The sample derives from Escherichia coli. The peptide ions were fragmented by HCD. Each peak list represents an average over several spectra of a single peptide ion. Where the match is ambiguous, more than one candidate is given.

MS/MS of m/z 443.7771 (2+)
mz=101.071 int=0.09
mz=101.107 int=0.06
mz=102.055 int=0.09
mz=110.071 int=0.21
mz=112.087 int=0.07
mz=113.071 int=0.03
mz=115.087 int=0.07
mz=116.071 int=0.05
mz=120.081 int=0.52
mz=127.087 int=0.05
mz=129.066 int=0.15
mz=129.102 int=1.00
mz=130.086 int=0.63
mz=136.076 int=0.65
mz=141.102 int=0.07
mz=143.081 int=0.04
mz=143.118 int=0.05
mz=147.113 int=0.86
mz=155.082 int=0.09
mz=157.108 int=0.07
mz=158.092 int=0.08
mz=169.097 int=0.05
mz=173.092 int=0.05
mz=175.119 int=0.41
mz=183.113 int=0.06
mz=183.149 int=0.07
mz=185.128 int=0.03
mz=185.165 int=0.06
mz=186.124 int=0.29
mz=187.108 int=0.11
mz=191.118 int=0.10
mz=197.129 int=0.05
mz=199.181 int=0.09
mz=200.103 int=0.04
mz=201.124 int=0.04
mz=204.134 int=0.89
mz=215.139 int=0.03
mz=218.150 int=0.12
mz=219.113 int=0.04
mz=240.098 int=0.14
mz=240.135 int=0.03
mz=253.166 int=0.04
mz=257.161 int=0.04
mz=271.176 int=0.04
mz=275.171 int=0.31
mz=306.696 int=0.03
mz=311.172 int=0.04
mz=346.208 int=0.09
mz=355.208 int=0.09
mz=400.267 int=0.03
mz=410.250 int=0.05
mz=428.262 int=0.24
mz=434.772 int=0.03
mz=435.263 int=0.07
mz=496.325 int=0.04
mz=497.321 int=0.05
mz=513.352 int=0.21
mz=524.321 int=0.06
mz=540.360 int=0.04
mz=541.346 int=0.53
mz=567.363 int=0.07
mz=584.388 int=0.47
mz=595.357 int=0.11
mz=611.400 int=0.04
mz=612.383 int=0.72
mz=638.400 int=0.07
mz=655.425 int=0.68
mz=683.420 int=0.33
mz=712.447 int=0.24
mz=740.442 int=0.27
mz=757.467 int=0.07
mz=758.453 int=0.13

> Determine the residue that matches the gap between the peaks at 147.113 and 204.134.
Observed 57.021, residue mass 57.021, matched to glycine (G).

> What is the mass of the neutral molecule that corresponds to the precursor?
In daltons, 885.540, from (m/z − 1.00728) × 2.

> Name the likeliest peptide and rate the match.
RLGTLAAGK - 0.99

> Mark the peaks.
y1-H2O 129.102; y2 204.134; y1 147.113; b6 612.383; a7 655.425; y1-NH3 130.086; b5 541.346; a6 584.388; b7 683.420; y3 275.171; y2-H2O 186.124; b8 740.442; b4 428.262; a8 712.447; a5 513.352; int. AG 129.066; y2-NH3 187.108; b6-NH3 595.357; y4 346.208; int. AG-CO 101.071; imm(R-NH3) 112.087; parent-NH3++ 435.263; int. AA-CO 115.087; b5-NH3 524.321; imm(K) 101.107; int. TL-H2O 197.129; b4-H2O 410.250; int. AA 143.081; int. AAG 200.103; y3-H2O 257.161; b2-NH3 253.166; b5++ 271.176; b6++ 306.696; a4 400.267; int. TL 215.139; parent-H2O++ 434.772; int. LA 185.128

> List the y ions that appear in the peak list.
y1, y2, y3 and y4.

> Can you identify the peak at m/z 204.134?
m/z 204.134 is y2: the last 2 residues (GK), charge 1+.

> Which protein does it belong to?
N-acetylglucosamine-6-phosphate deacetylase (nagA, P0AF18), residues 348 to 356.

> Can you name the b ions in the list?
b4, b5, b6, b7 and b8.